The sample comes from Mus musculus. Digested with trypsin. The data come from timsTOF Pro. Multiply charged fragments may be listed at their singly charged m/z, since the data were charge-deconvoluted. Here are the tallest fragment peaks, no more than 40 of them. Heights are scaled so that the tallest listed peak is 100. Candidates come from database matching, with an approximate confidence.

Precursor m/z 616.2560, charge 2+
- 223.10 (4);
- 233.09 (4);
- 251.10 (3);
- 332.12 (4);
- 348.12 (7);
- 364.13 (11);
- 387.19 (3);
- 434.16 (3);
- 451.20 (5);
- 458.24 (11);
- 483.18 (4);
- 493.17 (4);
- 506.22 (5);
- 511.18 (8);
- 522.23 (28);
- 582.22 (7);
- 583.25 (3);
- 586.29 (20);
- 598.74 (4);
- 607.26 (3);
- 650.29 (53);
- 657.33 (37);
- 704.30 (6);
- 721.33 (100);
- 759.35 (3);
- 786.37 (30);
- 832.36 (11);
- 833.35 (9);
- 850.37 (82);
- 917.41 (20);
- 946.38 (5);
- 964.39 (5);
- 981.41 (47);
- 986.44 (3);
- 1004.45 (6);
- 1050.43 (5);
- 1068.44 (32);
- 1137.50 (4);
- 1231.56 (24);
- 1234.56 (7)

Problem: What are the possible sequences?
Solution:
#1 YSMEAQAM[Oxidation]ER | near certain

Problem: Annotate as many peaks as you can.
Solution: 451.20 = y3, 522.23 = y4, 650.29 = y5, 721.33 = y6, 850.37 = y7, 981.41 = y8, 1068.44 = y9, 511.18 = b4, 582.22 = b5, 434.16 = y3-NH3, 458.24 = y4-CH4SO, 586.29 = y5-CH4SO, 657.33 = y6-CH4SO, 704.30 = y6-NH3, 786.37 = y7-CH4SO, 832.36 = y7-H2O, 917.41 = y8-CH4SO, 964.39 = y8-NH3, 1004.45 = y9-CH4SO, 1050.43 = y9-H2O, 233.09 = b2-H2O, 364.13 = b3-H2O, 493.17 = b4-H2O, 223.10 = a2, 607.26 = prec-H2O(2+), 348.12 = int(SME)

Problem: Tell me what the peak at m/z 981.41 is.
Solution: Ion y8 is the peak at m/z 981.41: the last 8 residues (MEAQAMER), charge 1+.

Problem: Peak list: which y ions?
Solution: y3, y4, y5, y6, y7, y8 and y9.